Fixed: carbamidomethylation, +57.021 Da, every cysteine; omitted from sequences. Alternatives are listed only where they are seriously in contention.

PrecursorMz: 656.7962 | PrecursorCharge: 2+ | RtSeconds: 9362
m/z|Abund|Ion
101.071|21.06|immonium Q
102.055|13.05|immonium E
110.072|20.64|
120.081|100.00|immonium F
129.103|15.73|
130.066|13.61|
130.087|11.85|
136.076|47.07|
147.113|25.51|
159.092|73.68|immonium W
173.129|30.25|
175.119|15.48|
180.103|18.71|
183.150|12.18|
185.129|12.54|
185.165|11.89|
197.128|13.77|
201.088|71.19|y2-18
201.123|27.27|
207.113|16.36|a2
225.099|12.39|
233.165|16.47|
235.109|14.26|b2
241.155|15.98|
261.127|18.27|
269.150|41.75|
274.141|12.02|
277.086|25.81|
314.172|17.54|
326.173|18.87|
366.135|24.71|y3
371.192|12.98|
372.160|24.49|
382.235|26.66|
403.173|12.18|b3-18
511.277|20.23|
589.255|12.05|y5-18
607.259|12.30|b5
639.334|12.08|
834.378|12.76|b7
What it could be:
1. FSWADVQLM[Oxidation]EA	60%

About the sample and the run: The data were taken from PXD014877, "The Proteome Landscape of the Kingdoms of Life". Peptides were produced with trypsin as the protease. These are HCD spectra acquired on Q Exactive.